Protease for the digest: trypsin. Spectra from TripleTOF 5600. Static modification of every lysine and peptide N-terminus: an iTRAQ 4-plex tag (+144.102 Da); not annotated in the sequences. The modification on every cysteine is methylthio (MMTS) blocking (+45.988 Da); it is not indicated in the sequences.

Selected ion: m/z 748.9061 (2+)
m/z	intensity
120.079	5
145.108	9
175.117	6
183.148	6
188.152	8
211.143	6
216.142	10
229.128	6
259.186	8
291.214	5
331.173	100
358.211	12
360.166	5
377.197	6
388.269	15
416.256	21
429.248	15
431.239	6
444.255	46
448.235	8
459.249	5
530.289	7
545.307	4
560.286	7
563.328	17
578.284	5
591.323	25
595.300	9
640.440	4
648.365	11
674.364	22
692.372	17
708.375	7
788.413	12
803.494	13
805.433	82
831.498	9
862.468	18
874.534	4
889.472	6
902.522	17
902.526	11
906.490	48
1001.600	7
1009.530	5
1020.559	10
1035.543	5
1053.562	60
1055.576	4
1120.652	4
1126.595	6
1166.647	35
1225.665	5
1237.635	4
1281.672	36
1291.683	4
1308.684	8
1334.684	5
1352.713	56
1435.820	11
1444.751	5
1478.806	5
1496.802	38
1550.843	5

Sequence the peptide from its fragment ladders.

The neutral mass calculated from the precursor m/z 748.9061 and charge 2+ is 1495.798 Da.

y ions: C-terminus first, starting mass water plus a proton (19.018):
y1 175.117: +156.099 = R
y3 377.197: +202.080 = a mass that would fit A + M, or T + T
y4 448.235: +71.038 = A
y5 595.300: +147.065 = F
y6 708.375: +113.075 = L/I
y7 805.433: +97.058 = P
y8 906.490: +101.057 = T
y9 1053.562: +147.072 = F
y10 1166.647: +113.085 = L/I
y11 1281.672: +115.025 = D
Spacing between the final y ion and MH+: 215.13 = A with the terminal +144.10

Beginning at a proton (1.007), read the b ions from the N-terminus:
b 331.173: +330.166 = a mass that would fit W, or A + D, or E + G, after taking off the terminal +144.10
b 444.255: +113.082 = L/I
b 591.323: +147.068 = F
b 692.372: +101.049 = T
b 902.522: +210.150 = a mass that would fit L/I + P

Partial sequence: ADLFTPLFA[202.080 Da]R. Mass does not tell L from I, so L stands for either.

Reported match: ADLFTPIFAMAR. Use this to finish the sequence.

The gap of 202.080 is MA, calculated 202.078.
Calculated mass 1495.798 Da; observed 1495.798 Da.

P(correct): 0.99
Peak assignments: 120.079 [immonium F]; 145.108 [cleaved tag]; 175.117 [y1]; 183.148 [PI-CO internal]; 188.152 [a1]; 211.143 [PI internal]; 229.128 [y2-NH3]; 331.173 [b2]; 358.211 [PIF internal]; 360.166 [y3-NH3]; 377.197 [y3]; 416.256 [a3]; 429.248 [PIFA internal]; 444.255 [b3]; 448.235 [y4]; 560.286 [PIFAM internal]; 563.328 [a4]; 578.284 [y5-NH3]; 591.323 [b4]; 595.300 [y5]; 674.364 [b5-H2O]; 692.372 [b5]; 708.375 [y6]; 788.413 [y7-NH3]; 805.433 [y7]; 889.472 [y8-NH3]; 902.522 [b7]; 906.490 [y8]; 1035.543 [y9-H2O]; 1053.562 [y9]; 1166.647 [y10]; 1281.672 [y11]; 1496.802 [precursor]